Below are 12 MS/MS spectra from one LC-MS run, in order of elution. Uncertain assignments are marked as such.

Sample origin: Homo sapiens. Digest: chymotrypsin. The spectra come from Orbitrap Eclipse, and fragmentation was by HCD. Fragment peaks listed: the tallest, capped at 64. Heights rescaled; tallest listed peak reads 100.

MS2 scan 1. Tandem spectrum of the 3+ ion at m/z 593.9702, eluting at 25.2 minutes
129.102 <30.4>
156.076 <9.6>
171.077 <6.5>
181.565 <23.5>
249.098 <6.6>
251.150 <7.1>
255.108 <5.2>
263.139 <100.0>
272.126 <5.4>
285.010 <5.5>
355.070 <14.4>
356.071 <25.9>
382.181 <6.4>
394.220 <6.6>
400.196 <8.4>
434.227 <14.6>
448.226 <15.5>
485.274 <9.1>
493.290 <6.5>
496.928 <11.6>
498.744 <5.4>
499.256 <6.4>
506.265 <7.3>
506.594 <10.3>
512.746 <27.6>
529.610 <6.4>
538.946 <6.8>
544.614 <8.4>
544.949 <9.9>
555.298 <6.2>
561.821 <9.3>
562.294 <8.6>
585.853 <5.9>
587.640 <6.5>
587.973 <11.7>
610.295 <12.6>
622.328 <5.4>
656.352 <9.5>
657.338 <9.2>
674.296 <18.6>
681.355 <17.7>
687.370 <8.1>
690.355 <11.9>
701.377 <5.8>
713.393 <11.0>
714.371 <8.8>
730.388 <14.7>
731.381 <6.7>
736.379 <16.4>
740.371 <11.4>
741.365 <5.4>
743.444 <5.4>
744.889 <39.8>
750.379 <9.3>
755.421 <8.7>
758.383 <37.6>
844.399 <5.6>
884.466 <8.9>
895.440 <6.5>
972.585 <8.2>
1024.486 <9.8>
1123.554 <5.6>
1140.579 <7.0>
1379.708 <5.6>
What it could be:
1. DRLGTGGTHEVKQHPF with an M+1 precursor [0.90]
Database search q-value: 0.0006
Residues whose order the peaks leave open: R2-G7, K12-Q13, P15-F16
Marked peaks:
  255.108 b2-NH3
  263.139 y2
  394.220 int KQH
  400.196 y3
  434.227 y7-NH3(2+)
  448.226 b9(2+)
  485.274 int EVKQ
  493.290 int VKQH
  512.746 b10(2+)
  555.298 y15(3+)
  587.640 parent-H2O(3+)
  587.973 parent-H2O(3+)+i
  610.295 y11-NH3(2+)
  656.352 y5
  657.338 b7
  681.355 b13-H2O(2+)
  690.355 b13(2+)
  730.388 a8
  740.371 b8-H2O
  741.365 b8-NH3
  750.379 b14-NH3(2+)
  755.421 y6
  758.383 b8
  884.466 y7
  895.440 b9
  1024.486 b10
  1123.554 b11
  1379.708 b13

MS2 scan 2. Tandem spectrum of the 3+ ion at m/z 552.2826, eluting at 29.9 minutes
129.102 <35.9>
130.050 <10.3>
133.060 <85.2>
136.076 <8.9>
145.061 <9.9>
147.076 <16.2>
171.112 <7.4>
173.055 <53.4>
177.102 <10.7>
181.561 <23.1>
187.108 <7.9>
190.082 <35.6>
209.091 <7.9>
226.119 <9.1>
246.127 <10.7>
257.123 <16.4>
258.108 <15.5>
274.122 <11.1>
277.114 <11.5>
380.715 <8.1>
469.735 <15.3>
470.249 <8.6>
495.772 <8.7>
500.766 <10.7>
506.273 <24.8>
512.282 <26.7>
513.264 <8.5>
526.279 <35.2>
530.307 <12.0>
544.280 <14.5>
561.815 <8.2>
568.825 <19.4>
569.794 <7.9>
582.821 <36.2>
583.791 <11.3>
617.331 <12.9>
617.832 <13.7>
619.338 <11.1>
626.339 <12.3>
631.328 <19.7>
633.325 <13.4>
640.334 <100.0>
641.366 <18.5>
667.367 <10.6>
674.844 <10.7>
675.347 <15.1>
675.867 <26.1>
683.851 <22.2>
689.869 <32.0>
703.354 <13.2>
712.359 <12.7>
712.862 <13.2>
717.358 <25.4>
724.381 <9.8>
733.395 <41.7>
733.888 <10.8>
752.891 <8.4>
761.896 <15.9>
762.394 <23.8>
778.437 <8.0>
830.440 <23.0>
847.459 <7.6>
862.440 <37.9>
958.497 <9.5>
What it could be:
1. VAERGKHC(+57.02)ILDVSGN [0.99]
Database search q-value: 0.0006
Residues whose order the peaks leave open: V1-A2, E3-K6
Marked peaks:
  133.060 y1
  145.061 int SG
  171.112 b2
  173.055 y2-NH3
  187.108 int VS
  190.082 y2
  246.127 int C(+57.02)I-CO
  274.122 int C(+57.02)I
  277.114 y3
  380.715 b7-H2O(2+)
  469.735 b8(2+)
  526.279 b9(2+)
  582.821 b10(2+)
  631.328 b11-H2O(2+)
  640.334 b11(2+)
  641.366 b6
  689.869 b12(2+)
  724.381 b13-H2O(2+)
  752.891 b14-H2O(2+)
  761.896 b14(2+)
  762.394 b14(2+)+i
  778.437 b7

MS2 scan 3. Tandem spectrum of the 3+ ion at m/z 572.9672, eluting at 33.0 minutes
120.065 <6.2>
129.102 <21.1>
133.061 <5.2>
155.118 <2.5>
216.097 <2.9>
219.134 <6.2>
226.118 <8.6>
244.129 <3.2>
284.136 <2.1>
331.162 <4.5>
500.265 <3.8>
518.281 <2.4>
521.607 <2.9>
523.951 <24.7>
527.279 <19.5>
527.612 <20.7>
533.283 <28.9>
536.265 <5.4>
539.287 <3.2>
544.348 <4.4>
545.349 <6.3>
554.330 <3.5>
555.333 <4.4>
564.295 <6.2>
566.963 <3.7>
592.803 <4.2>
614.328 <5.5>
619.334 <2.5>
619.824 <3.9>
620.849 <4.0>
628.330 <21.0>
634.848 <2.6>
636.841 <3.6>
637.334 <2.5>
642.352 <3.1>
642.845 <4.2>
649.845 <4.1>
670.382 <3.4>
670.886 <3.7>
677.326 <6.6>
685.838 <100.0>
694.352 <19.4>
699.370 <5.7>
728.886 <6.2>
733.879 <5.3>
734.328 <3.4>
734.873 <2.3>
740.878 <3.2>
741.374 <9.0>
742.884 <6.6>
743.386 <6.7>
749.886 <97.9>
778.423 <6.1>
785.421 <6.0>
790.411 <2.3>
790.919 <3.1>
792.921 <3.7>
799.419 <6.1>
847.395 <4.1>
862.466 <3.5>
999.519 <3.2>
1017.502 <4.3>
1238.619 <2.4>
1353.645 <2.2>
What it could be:
1. NEGERVRTELADKVT [0.90]
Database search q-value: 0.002
Residues whose order the peaks leave open: N1-E9
Marked peaks:
  120.065 y1
  216.097 a2
  219.134 y2
  244.129 int DK
  533.283 y5
  536.265 b9(2+)
  566.963 parent-H2O(3+)
  592.803 b10(2+)
  628.330 b11(2+)
  677.326 b12-NH3(2+)
  685.838 b12(2+)
  728.886 y13-NH3(2+)
  740.878 b13-H2O(2+)
  741.374 b13-NH3(2+)
  749.886 b13(2+)
  790.411 b14-H2O(2+)
  790.919 b14-NH3(2+)
  792.921 y14-H2O(2+)
  799.419 b14(2+)
  1238.619 b11-NH3
  1353.645 b12-NH3

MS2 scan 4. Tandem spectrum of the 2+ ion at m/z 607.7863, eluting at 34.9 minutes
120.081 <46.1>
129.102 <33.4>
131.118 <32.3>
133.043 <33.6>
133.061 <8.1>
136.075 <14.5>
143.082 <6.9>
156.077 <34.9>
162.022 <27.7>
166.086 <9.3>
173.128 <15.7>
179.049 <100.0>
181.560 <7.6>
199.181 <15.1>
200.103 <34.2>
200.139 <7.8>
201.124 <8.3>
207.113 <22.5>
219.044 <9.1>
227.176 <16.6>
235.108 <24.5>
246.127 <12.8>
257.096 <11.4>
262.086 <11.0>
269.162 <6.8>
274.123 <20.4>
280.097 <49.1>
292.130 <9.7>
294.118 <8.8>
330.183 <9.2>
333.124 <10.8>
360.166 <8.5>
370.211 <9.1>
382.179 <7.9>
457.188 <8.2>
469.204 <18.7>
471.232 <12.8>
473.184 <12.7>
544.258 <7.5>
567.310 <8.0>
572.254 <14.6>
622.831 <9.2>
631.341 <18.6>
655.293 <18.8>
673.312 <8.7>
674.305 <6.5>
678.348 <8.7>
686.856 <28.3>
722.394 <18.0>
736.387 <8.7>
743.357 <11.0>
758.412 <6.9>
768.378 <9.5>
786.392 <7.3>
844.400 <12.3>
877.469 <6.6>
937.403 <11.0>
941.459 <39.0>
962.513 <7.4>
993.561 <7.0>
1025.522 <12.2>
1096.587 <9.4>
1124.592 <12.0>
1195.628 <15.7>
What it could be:
1. IC(+57.02)PTC(+57.02)NVTIH [0.99]
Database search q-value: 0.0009
Residues whose order the peaks leave open: I1-C2, C5-V7
Marked peaks:
  133.043 imm C(cam)
  156.077 y1
  246.127 a2
  269.162 y2
  274.123 b2
  370.211 y3
  471.232 y8(2+)
  743.357 y6
  844.400 y7
  941.459 y8

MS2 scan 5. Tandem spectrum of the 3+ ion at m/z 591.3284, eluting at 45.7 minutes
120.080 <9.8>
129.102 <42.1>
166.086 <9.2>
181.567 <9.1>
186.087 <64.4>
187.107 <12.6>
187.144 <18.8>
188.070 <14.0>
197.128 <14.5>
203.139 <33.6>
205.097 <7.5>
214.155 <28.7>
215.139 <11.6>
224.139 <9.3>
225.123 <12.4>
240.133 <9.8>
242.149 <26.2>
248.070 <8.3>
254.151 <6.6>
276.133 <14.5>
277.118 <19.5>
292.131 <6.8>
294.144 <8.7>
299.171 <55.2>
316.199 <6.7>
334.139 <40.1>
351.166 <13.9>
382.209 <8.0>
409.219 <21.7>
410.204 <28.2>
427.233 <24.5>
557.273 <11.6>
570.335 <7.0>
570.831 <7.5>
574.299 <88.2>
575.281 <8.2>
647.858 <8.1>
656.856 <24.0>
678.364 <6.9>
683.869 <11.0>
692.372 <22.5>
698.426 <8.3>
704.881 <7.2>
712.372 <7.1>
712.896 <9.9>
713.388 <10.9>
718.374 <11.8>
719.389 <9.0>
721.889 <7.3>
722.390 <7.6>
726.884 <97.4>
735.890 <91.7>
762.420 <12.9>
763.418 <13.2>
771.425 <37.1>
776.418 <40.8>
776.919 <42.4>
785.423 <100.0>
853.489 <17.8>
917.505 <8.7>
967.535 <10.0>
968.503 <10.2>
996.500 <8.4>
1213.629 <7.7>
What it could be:
1. KEVGRKPPTFGDASVIA [0.90]
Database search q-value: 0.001
Residues whose order the peaks leave open: K1-R5, P7-F10, G11-D12, I16-A17
Marked peaks:
  120.080 imm F
  203.139 y2
  240.133 b2-H2O
  570.335 b5
  570.831 b10(2+)
  647.858 b12-H2O(2+)
  656.856 b12(2+)
  683.869 b13-NH3(2+)
  692.372 b13(2+)
  698.426 b6
  726.884 b14-H2O(2+)
  735.890 b14(2+)
  776.418 b15-H2O(2+)
  776.919 b15-NH3(2+)
  785.423 b15(2+)

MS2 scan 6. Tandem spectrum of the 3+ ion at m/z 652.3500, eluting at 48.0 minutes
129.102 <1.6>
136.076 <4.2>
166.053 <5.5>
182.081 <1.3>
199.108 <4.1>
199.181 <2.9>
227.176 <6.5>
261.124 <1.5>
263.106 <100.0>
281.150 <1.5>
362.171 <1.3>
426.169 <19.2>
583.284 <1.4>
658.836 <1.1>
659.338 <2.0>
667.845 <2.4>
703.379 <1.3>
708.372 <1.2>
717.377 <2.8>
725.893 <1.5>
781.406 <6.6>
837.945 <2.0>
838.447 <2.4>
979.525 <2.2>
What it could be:
1. STENLKHQPGGGKVQIVY [0.50]
2. GSKDNIKHVPGGGSVQIVY [0.40]
Marked peaks for the first candidate:
  136.076 imm Y
  182.081 y1
  281.150 y2
  658.836 b13-H2O(2+)
  659.338 b13-NH3(2+)
  667.845 b13(2+)
  708.372 b14-H2O(2+)
  717.377 b14(2+)
  781.406 b15(2+)
  837.945 b16(2+)
  838.447 b16(2+)+i

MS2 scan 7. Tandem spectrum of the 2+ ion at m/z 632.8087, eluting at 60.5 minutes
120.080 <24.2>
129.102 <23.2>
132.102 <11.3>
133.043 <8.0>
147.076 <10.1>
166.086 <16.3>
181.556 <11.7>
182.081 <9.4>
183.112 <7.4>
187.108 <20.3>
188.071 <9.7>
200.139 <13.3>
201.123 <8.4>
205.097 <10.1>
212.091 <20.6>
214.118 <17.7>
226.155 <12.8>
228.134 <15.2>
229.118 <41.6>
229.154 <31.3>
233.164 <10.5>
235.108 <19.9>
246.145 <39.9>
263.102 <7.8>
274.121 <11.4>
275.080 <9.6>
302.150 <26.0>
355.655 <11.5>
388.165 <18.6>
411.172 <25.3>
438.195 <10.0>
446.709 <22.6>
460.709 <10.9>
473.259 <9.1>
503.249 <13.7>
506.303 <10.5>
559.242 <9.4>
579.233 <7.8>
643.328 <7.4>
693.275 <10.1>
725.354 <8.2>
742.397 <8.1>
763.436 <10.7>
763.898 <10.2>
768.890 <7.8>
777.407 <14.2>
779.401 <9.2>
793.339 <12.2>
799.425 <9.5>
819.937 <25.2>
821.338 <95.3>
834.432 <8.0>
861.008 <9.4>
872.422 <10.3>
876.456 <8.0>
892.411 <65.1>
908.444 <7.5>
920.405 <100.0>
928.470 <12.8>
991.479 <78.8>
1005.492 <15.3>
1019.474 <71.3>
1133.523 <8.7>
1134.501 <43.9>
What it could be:
1. DFC(+57.02)RGGQVVNL [0.99]
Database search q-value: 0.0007
Residues whose order the peaks leave open: D1-F2, C3-R4
Marked peaks:
  120.080 imm F
  132.102 y1
  133.043 imm C(cam)
  228.134 y2-H2O
  229.118 y2-NH3
  235.108 a2
  246.145 y2
  263.102 b2
  411.172 b7(2+)
  460.709 b8(2+)
  579.233 b4
  693.275 b6
  793.339 a7
  821.338 b7
  892.411 a8
  920.405 b8
  991.479 a9
  1019.474 b9
  1133.523 b10

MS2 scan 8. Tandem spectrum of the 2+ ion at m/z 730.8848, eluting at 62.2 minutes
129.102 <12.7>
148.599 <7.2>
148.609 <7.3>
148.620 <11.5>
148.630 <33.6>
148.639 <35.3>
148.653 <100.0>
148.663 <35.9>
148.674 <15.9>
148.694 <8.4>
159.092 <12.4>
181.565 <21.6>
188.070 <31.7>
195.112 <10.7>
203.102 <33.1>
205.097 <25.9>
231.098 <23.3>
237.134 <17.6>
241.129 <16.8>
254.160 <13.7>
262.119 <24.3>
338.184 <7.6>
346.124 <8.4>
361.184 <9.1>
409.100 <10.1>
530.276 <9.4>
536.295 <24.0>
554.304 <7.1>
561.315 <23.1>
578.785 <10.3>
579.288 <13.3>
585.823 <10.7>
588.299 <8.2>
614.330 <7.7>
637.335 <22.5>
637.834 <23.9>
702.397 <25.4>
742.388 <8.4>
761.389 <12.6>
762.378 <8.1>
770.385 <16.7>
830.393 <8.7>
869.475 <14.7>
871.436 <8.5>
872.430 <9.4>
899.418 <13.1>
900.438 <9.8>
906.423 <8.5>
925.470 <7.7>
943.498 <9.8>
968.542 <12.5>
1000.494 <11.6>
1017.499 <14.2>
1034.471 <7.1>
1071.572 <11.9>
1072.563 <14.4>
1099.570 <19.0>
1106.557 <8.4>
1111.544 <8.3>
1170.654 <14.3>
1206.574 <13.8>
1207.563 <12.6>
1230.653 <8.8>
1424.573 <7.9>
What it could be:
1. TEDEARKIGVVGW with an M+1 precursor [0.99]
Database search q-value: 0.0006
Residues whose order the peaks leave open: T1-E2, E4-K7
Marked peaks:
  159.092 imm W
  203.102 a2
  205.097 y1
  231.098 b2
  262.119 y2
  346.124 b3
  361.184 y3
  830.393 b7
  925.470 b8-H2O
  943.498 b8
  1000.494 b9
  1071.572 a10
  1099.570 b10

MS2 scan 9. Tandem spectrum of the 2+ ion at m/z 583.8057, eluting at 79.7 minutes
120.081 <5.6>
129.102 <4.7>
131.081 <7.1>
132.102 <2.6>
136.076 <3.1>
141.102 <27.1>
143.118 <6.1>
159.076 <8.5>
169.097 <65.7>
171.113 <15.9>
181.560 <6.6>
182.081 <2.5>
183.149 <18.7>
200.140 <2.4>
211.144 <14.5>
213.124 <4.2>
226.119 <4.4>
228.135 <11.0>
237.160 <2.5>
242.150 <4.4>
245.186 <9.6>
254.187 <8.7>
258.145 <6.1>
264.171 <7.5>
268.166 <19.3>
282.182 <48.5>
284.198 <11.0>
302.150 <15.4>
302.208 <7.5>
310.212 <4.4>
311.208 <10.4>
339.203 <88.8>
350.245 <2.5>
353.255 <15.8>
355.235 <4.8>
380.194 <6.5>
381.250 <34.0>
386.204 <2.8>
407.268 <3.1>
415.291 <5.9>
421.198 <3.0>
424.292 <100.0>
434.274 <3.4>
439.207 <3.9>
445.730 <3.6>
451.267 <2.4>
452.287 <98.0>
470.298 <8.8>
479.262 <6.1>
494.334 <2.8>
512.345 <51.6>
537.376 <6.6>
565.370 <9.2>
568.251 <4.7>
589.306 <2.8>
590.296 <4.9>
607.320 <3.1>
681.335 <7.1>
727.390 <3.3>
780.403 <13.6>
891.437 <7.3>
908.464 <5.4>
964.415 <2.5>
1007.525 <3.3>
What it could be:
1. SAVQVLEHPW with an M+1 precursor [0.90]
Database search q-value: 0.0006
Residues whose order the peaks leave open: S1-A2, P9-W10
Marked peaks:
  131.081 a2
  159.076 b2
  258.145 b3
  302.150 y2
  386.204 b4
  421.198 y3-H2O
  439.207 y3
  445.730 y7-H2O(2+)
  568.251 y4
  681.335 y5
  727.390 b7
  780.403 y6
  891.437 y7-NH3
  908.464 y7
  1007.525 y8

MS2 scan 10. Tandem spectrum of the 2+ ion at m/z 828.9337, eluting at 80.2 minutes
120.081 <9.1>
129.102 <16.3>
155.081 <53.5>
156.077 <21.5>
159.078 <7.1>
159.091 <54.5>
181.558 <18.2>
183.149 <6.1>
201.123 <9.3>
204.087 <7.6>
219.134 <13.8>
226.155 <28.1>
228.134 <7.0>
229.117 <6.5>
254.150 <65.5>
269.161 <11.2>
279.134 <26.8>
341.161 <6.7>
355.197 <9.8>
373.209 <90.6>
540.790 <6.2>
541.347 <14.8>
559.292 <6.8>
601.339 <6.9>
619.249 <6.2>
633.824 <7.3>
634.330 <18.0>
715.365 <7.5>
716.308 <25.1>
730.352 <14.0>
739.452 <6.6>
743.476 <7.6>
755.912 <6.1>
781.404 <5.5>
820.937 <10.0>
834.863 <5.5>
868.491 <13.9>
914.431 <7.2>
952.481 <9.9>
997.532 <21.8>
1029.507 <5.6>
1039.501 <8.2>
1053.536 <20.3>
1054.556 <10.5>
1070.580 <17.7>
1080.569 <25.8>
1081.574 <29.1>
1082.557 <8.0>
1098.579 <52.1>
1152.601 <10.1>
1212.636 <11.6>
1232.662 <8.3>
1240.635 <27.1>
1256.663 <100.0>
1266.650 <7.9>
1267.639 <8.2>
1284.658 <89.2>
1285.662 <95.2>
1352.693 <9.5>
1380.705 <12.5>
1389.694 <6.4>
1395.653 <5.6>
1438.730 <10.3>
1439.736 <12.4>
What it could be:
1. RLLGTPTEETWPGVT [0.99]
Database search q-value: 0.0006
Residues whose order the peaks leave open: R1-T5, P6-T7, P12-G13, V14-T15
Marked peaks:
  159.091 imm W
  201.123 y2-H2O
  219.134 y2
  254.150 int PGV
  341.161 int WPG
  355.197 y4-H2O
  373.209 y4
  540.790 b10-H2O(2+)
  541.347 b5
  559.292 y5
  633.824 b11-H2O(2+)
  739.452 b7
  868.491 b8
  997.532 b9
  1070.580 a10
  1080.569 b10-H2O
  1081.574 b10-H2O+i
  1098.579 b10
  1256.663 a11
  1266.650 b11-H2O
  1267.639 b11-NH3
  1284.658 b11
  1285.662 b11+i
  1438.730 b13
  1439.736 b13+i

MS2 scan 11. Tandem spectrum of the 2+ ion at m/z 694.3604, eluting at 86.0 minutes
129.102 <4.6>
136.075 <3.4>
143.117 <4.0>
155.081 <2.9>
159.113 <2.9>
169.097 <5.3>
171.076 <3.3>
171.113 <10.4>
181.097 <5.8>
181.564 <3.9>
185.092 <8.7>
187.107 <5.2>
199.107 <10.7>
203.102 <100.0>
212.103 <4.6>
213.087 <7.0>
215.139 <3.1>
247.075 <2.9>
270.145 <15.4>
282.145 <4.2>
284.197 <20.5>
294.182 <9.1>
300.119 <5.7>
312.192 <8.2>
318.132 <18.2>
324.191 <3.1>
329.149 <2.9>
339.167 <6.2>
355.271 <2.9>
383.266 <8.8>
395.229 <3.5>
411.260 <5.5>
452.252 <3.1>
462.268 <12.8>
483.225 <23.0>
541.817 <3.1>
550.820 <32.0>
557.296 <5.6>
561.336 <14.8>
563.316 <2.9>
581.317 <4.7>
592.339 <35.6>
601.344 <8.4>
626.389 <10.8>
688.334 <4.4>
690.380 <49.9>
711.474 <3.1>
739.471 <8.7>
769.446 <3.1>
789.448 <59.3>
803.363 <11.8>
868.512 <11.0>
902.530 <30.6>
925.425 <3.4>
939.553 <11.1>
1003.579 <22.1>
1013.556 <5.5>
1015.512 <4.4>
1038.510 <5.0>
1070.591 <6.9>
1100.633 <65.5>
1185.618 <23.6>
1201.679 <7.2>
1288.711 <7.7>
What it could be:
1. GLLVKDIEAMDPS [0.99]
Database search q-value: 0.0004
Residues whose order the peaks leave open: G1-L2, K5-D6, P12-S13
Marked peaks:
  143.117 a2
  171.113 b2
  185.092 y2-H2O
  203.102 y2
  284.197 b3
  300.119 y3-H2O
  318.132 y3
  355.271 a4
  383.266 b4
  626.389 b6
  711.474 a7
  739.471 b7
  868.512 b8
  939.553 b9
  1070.591 b10
  1185.618 b11

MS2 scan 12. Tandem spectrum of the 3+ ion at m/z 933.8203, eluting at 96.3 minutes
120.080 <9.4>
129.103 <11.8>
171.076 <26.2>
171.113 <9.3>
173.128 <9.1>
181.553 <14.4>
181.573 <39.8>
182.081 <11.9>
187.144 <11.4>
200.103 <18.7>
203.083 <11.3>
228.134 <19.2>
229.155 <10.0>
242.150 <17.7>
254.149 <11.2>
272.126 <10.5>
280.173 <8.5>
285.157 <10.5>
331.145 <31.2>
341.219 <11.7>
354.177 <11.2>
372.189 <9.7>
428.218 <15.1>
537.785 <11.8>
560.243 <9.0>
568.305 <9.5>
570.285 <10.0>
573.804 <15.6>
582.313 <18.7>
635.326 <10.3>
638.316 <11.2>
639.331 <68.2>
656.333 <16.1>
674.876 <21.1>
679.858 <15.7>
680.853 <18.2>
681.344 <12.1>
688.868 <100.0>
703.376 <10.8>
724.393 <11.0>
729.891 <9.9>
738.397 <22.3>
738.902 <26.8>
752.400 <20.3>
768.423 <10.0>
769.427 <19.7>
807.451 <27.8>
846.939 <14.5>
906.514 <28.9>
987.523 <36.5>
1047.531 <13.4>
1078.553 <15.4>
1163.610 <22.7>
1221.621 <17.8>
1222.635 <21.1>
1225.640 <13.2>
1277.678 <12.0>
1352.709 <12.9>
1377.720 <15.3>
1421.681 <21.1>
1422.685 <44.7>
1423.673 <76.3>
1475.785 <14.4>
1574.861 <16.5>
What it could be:
1. AQGPSRPLPSTANVVVIGGGSLGC(+57.02)QTLY [0.90]
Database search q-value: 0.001
Residues whose order the peaks leave open: A1-Q2, G3-P4, S5-L8, P9-A12, I17-L27
Marked peaks:
  182.081 y1
  200.103 b2
  228.134 int IGG
  285.157 int ANV
  331.145 int LGC(+57.02)
  354.177 b4
  537.785 b11-H2O(2+)
  570.285 int PSTANV
  573.804 b12-NH3(2+)
  582.313 b12(2+)
  639.331 b13(2+)
  679.858 b14-H2O(2+)
  688.868 b14(2+)
  729.891 b15-NH3(2+)
  738.397 b15(2+)
  738.902 b15(2+)+i
  807.451 b8
  1163.610 b12
  1277.678 b13
  1475.785 b15
  1574.861 b16